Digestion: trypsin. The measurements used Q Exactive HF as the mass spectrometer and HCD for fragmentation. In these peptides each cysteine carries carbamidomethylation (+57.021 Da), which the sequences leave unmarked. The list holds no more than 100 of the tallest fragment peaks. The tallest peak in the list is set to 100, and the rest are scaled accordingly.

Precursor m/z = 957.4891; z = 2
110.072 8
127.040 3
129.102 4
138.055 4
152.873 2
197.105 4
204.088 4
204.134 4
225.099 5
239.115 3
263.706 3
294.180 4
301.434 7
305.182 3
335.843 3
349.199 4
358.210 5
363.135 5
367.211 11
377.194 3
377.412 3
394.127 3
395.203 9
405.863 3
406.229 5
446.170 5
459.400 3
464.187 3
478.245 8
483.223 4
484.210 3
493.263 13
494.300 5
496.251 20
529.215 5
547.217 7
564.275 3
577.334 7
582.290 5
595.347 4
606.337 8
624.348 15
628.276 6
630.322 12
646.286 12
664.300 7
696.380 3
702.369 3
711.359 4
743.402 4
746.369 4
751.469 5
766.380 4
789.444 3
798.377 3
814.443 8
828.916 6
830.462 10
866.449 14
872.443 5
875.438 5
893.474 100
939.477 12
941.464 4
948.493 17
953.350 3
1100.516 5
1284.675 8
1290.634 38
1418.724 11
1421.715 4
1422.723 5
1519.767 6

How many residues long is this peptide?
It contains 18 residues.

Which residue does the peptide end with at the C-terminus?
Lysine (K).

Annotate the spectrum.
1290.634  y12
496.251  b5
948.493  prec-H2O²⁺
624.348  b6
493.263  y5
630.322  y6
367.211  a4
1418.724  y13
395.203  b4
814.443  y8
478.245  b5-H2O
606.337  b6-H2O
110.072  imm. H
1284.675  b12
1519.767  y14
828.916  y15²⁺
225.099  SH internal
875.438  b17-H2O²⁺
872.443  y16²⁺
1422.723  b13 M+1
406.229  y4
197.105  SH-CO internal
746.369  b14-NH3²⁺
129.102  y1-H2O
204.134  y2
1421.715  b13
711.359  b13²⁺
743.402  y7
305.182  y3
239.115  HT internal
702.369  b13-H2O²⁺
377.194  b4-H2O

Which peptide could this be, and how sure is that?
GLSHTKPTYDALHSTTGK [almost certain]